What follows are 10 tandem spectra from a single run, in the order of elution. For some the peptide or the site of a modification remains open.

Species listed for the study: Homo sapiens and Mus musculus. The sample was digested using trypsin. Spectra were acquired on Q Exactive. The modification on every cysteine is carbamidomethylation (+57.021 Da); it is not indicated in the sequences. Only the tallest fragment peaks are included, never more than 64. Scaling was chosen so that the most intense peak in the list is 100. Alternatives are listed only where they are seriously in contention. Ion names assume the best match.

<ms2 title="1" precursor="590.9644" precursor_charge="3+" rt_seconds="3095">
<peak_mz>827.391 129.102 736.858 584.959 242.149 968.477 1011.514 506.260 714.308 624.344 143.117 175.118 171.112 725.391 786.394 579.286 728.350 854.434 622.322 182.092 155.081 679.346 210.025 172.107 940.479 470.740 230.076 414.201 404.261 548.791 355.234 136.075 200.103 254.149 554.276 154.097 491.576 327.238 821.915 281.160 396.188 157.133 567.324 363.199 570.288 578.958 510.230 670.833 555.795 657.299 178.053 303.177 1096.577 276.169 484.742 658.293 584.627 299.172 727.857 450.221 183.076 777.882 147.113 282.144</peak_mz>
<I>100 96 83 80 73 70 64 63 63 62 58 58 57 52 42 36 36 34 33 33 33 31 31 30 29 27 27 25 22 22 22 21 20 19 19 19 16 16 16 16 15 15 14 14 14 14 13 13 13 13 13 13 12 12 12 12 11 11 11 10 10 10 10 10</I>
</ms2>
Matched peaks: y1 +R (175.12), y3 +TK (404.26), y4 +Y (567.32), y5 +G (624.34), y6 +T (725.39), y6^2+ (363.20), y7 +E (854.43), y8 +N (968.48), y8^2+ (484.74), y9 +K (1096.58), y9^2+ (548.79), y10^2+ +F (622.32), y11^2+ +N (679.35), y12^2+ +N(deam) (736.86), y12^3+ (491.58), y13^2+ +V (786.39), y14^2+ +A (821.92), b2 +QA (200.10), b3 +V (299.17), b4 +N(deam) (414.20), y11-17^2+ (670.83), y12-18^2+ (727.86), y12-17^2+ (728.35), y13-17^2+ (777.88), b2-18 (182.09), b2-17 (183.08), b3-18 (281.16), b3-17 (282.14), b4-18 (396.19), b5-18 (510.23), b6-18 (657.30), b8-18^2+ (450.22), a2 (172.11), p-18^3+ (584.96), internal-AV-28 (143.12), internal-AV (171.11), internal-N(deam)N (230.08), internal-FK (276.17), Y immonium (136.08)
Candidates:
1. QAVN(deam)NFKNETGYTKR, 0.95
Chemical formula: C76H119N23O26
Calculated monoisotopic mass: 1769.8697 Da
Precursor error: +1.0 ppm
Explained intensity: 58%
Order not fixed by the main ion series: T13-K14

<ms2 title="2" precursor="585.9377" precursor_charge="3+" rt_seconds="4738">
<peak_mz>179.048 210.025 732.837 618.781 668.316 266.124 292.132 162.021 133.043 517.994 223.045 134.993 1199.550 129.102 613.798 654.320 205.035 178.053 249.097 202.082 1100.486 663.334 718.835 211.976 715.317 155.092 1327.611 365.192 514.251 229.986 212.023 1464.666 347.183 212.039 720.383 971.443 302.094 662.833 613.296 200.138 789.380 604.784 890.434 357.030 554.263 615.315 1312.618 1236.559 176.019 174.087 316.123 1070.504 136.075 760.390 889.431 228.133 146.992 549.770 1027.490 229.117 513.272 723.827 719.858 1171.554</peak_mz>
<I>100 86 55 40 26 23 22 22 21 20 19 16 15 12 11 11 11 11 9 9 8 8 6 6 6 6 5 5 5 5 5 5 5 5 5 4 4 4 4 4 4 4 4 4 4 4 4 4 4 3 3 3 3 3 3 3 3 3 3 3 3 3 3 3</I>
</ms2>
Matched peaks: y1 +C (179.05), y2 +L (292.13), b2 +HQ (266.12), b3 +V (365.19), b9^2+ (554.26), b10 +E (1236.56), b10^2+ (618.78), b11^2+ +V (668.32), b12 +E (1464.67), b12^2+ (732.84), b13^2+ +L (789.38), b2-17 (249.10), b3-18 (347.18), b12-18^2+ (723.83), internal-QV-28 (200.14), internal-QV (228.13), internal-EV (229.12), C(cam) immonium (133.04)
Candidates:
1. HQVLNDRDEEVELC, 0.99
Chemical formula: C71H114N22O28S
Calculated monoisotopic mass: 1754.7894 Da
Precursor error: +1.1 ppm
Explained intensity: 46%
Protein's organism: Homo sapiens
Termini: one end was not made by the enzyme
Order not fixed by the main ion series: H1-Q2, L4-E9

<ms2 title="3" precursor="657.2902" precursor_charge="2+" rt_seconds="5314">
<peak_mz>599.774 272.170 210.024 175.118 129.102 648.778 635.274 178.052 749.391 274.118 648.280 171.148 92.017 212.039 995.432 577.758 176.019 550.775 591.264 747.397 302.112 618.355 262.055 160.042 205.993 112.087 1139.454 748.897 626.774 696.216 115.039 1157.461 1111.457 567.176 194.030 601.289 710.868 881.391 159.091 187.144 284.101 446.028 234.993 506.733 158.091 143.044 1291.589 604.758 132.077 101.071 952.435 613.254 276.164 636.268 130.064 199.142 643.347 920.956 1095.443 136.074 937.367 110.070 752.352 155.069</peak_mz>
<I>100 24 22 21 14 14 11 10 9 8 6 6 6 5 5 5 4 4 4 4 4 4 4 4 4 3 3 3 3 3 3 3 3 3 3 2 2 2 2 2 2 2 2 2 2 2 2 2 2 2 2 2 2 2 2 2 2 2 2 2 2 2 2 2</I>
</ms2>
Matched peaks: y1 +R (175.12), y2 +T (276.16), y5 +LQT (618.36), y6 +E (747.40), y8^2+ +NE(na) (506.73), y9^2+ +W (599.77), b2 +DW (302.11), b4 +NE(na) (567.18), b5 +E (696.22), b7 +LQ (937.37), b9 +TT (1139.45), y1-17 (158.09), y7-17 (881.39), y8-17 (995.43), y9-17^2+ (591.26), b2-18 (284.10), a2 (274.12), a9 (1111.46), p-18^2+ (648.28), p-17^2+ (648.78), Q immonium (101.07), R-17 immonium (112.09), W immonium (159.09)
Candidates:
1. DWNEELQTTR + a sodium ion in place of a proton (+21.982 Da) (site open), 0.90

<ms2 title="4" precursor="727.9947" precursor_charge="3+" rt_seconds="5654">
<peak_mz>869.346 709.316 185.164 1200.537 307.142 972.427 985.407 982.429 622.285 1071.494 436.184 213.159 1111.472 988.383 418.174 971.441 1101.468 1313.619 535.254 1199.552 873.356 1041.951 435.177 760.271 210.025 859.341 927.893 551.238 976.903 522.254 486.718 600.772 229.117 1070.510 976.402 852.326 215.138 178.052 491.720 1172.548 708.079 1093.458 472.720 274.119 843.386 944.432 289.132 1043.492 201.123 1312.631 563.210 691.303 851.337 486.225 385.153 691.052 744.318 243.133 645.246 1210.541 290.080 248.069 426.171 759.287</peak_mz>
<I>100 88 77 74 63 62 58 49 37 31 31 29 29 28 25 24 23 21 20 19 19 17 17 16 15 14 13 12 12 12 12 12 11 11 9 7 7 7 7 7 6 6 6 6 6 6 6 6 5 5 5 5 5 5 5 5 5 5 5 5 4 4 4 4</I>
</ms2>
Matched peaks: y2 +CK (307.14), y3 +E (436.18), y4 +V (535.25), y5 +S (622.29), y6 +S (709.32), y7 +C (869.35), y7^2+ (435.18), y8 +L (982.43), y8^2+ (491.72), y9 +E (1111.47), y10 +V (1210.54), y15^2+ (927.89), y16^2+ +N(deam) (985.41), y17^2+ +L (1041.95), b2 +VL (213.16), b7 (843.39), b8 +E (972.43), b8^2+ (486.72), b9 +V (1071.49), b10 +E (1200.54), b10^2+ (600.77), b11 +L (1313.62), y2-18 (289.13), y3-18 (418.17), y6-18 (691.30), y7-18 (851.34), y7-17 (852.33), y7-18^2+ (426.17), y9-18 (1093.46), y16-18^2+ (976.40), y16-17^2+ (976.90), a2 (185.16), a8 (944.43), a9 (1043.49), internal-LN(deam)-28 (201.12), internal-EL-28 (215.14), internal-LN(deam) (229.12), internal-EL (243.13), internal-CS (248.07), internal-EC (290.08)
Candidates:
1. VLN(deam)DRDEEVELCSSVECK, 0.99
Chemical formula: C87H144N24O37S2
Calculated monoisotopic mass: 2180.9566 Da
Precursor error: +2.6 ppm
Explained intensity: 79%
Order not fixed by the main ion series: D4-E7, C17-K18

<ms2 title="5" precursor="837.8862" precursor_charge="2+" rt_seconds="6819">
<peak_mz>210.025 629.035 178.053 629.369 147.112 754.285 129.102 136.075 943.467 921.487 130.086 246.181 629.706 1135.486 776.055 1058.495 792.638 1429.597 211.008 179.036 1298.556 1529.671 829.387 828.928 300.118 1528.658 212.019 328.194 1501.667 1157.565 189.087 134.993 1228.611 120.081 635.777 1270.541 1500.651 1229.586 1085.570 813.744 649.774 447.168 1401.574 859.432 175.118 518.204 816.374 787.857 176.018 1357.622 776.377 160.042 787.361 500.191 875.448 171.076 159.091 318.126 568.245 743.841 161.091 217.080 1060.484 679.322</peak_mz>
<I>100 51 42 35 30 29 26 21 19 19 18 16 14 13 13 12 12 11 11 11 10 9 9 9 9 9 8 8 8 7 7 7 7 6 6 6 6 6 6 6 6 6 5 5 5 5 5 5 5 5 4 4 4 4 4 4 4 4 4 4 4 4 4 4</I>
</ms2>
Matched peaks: y1 +K (147.11), y2 +V (246.18), y8 (921.49), y9 +D(na) (1058.50), y10 +V (1157.57), y11 +A (1228.61), y12 +E (1357.62), y12^2+ (679.32), y13^2+ +E (743.84), y14^2+ +S (787.36), b2 +TS (189.09), b3 +E (318.13), b4 +E (447.17), b5 +A (518.20), b7 +VD(na) (754.29), b11 (1135.49), b12 +Y (1298.56), b13 +M (1429.60), b14 +V (1528.66), y1-18 (129.10), y1-17 (130.09), b2-18 (171.08), b3-18 (300.12), b5-18 (500.19), a2 (161.09), p-17^2+ (829.39), Y immonium (136.08), y14^2+ isotope (787.86), b14 isotope (1529.67)
Candidates:
1. TSEEAVDPLGNYMVK + a sodium ion in place of a proton (+21.982 Da) (site open), 0.90
Protein's organism: Homo sapiens

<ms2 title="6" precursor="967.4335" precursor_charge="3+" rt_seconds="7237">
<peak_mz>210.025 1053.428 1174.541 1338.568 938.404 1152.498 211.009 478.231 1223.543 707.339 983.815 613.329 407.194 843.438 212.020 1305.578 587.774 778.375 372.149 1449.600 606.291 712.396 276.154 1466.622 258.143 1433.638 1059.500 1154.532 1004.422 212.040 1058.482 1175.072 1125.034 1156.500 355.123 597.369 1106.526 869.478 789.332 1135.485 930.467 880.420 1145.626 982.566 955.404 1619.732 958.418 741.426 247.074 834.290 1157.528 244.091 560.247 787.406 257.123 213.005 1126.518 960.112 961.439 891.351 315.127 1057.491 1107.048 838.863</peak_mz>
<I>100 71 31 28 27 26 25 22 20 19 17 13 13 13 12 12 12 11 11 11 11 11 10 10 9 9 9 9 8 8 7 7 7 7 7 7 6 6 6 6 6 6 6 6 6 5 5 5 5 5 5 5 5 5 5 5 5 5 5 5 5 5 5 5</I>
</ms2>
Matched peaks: y2 +EK (276.15), y3 +M (407.19), y4 +A (478.23), y5 +Q (606.29), y6 +T (707.34), y7 +A (778.38), y8 +C (938.40), y9 +D (1053.43), y10 +V (1152.50), y11 +A (1223.54), y12 +D (1338.57), y13 +Q (1466.62), b6 (597.37), b7 +D (712.40), b8 +M (843.44), b9 +S (930.47), b10 +E (1059.50), b11 +D (1174.54), b11^2+ (587.77), b12 +M (1305.58), b13 +Q (1433.64), b15^2+ +QD (838.86), y2-18 (258.14), y13-17 (1449.60), y14-17^2+ (789.33), internal-QD (244.09), internal-DM (247.07), internal-QQ (257.12), internal-QDA (315.13), internal-QQD (372.15)
Candidates:
1. AVIKNADMSEDMQQDAVDCATQAMEK isolated at M+1, 0.90
Chemical formula: C115H191N33O46S4
Calculated monoisotopic mass: 2898.2504 Da
Explained intensity: 56%
Protein's organism: Homo sapiens
Order not fixed by the main ion series: A1-A6, E25-K26

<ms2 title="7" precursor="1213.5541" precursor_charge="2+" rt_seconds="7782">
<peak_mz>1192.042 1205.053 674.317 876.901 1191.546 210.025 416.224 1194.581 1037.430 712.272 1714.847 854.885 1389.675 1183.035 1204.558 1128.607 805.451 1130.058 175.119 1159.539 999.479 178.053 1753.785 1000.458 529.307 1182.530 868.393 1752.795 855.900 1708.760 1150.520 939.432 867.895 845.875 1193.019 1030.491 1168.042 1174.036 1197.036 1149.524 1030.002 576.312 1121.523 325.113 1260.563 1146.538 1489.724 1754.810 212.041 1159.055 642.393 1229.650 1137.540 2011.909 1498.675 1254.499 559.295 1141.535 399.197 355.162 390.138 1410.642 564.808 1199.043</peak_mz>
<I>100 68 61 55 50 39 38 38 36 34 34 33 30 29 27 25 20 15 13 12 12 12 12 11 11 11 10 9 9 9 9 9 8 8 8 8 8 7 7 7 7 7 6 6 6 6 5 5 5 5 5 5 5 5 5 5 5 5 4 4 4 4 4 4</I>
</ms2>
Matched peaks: y1 +R (175.12), y4 +PGS (416.22), y5 +L (529.31), y6 +I (642.39), y7 +Y (805.45), y10 +PPE (1128.61), y10^2+ (564.81), y11 +T (1229.65), y12 +C (1389.68), y15 +PID (1714.85), y20^2+ (1149.52), b5 (559.30), b6 +D(ca) (712.27), b9 +PID (1037.43), y4-17 (399.20), p-18^2+ (1204.56), p-17^2+ (1205.05)
Candidates:
1. KGLEMDPIDCTPPEYILPGSR and a calcium ion in place of two protons (+37.947 Da), position not fixed by the fragments, 0.90

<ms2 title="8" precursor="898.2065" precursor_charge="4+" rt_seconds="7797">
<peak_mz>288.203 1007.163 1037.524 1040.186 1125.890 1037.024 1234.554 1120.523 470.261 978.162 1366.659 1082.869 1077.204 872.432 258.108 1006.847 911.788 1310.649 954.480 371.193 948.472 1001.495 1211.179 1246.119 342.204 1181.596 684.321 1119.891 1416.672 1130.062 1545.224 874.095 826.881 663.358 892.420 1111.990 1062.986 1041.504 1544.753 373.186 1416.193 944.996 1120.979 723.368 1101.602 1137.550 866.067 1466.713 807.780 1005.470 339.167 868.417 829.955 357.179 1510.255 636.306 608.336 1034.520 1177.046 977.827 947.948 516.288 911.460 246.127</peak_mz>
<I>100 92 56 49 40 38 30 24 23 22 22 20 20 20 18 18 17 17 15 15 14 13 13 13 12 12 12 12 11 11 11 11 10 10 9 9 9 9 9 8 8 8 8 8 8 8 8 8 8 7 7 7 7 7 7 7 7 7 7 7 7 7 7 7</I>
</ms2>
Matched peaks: y2 +LR (288.20), y14^2+ (829.96), y16^2+ +TE (945.00), y18^2+ +GQ (1037.52), y20^2+ +CK (1181.60), y21^2+ +E (1246.12), y22^2+ +E (1310.65), y22^3+ (874.10), y23^3+ +L (911.79), y24^3+ +Q (954.48), y25^2+ +A (1466.71), y25^3+ (978.16), y26^2+ +S (1510.26), y26^3+ (1007.16), y27^3+ +V (1040.19), y28^3+ +Q (1082.87), y29^3+ +E (1125.89), b3 +VLE (342.20), b4 +Q (470.26), b16-17^2+ (892.42), internal-EQ (258.11), internal-EQV-18 (339.17), internal-EQV (357.18), internal-LEQ (371.19)
Candidates:
1. VLEQVSAQLEECKGQTEQLELEN(deam)SRLATDLR isolated at M+2, 0.60
2. VLEQVSAQLEECKGQTEQ(deam)LELENSRLATDLR isolated at M+2, 0.20

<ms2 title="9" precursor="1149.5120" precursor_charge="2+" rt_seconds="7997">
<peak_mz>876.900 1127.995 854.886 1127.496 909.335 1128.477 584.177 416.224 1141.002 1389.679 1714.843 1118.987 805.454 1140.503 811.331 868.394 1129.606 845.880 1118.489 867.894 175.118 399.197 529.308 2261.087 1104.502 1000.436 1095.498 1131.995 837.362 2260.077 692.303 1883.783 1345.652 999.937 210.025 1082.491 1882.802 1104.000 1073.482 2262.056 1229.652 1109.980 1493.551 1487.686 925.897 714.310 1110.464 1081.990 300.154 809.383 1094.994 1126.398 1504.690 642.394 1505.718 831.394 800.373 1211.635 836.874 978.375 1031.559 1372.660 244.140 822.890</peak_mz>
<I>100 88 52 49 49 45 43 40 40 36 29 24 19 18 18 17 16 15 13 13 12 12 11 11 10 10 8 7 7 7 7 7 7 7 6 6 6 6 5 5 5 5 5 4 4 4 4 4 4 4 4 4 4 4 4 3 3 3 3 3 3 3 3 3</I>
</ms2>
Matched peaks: y1 +R (175.12), y4 +PGS (416.22), y5 +L (529.31), y6 +I (642.39), y7 +Y (805.45), y9 +PE (1031.56), y11 +TP (1229.65), y12 +C (1389.68), y15 +PID (1714.84), y17^2+ +MD(k) (999.94), b3 +GLE (300.15), b5 +MD(k) (584.18), b8 +PID (909.34), b13 (1493.55), b16 +YIL (1882.80), y2-18 (244.14), y4-17 (399.20), y11-18 (1211.64), y12-17 (1372.66), y13-17 (1487.69), y16-17^2+ (925.90), p-18^2+ (1140.50), p-17^2+ (1141.00), y17^2+ isotope (1000.44)
Candidates:
1. GLEMDPIDCTPPEYILPGSR and a potassium ion in place of a proton (+37.956 Da), position not fixed by the fragments, 0.90

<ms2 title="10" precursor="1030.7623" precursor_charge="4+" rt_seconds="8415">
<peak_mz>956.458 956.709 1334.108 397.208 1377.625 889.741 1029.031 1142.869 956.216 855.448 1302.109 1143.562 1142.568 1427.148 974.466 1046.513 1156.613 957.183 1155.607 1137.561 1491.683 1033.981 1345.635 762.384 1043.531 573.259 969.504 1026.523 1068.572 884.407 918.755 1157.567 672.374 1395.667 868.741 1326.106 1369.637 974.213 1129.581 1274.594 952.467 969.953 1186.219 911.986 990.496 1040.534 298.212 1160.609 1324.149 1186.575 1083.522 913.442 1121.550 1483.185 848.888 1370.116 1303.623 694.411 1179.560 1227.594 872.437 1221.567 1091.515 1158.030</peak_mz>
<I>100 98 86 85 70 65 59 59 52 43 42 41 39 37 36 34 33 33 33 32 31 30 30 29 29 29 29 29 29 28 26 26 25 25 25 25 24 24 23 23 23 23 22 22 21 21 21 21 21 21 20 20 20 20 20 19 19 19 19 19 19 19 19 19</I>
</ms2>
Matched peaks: y4 (573.26), y13^2+ (848.89), y15^2+ +EI (969.95), y16^2+ +Q (1033.98), y17^2+ +V (1083.52), y19^2+ +EM(ox) (1221.57), y21^2+ +PQ (1334.11), y21^3+ (889.74), y22^2+ +S (1377.63), y22^3+ (918.76), y23^2+ +V (1427.15), y32^3+ (1274.59), b3 +ILA (298.21), b7 (694.41), y21-64^2+ (1302.11), y22-64^2+ (1345.64), internal-PGIE (397.21), internal-PFSLQV (672.37)
Candidates:
1. ILAPGIEPFSLQVSPQEM(ox)VQEIHQVLMDREDTCHR isolated at M+1, 0.85
Chemical formula: C177H284N50O57S3
Calculated monoisotopic mass: 4118.0024 Da
Explained intensity: 32%
Order not fixed by the main ion series: I1-A3, P4-E7, P8-Q12, P15-Q16, E17-M18, E21-I22, H23-D31, T32-R35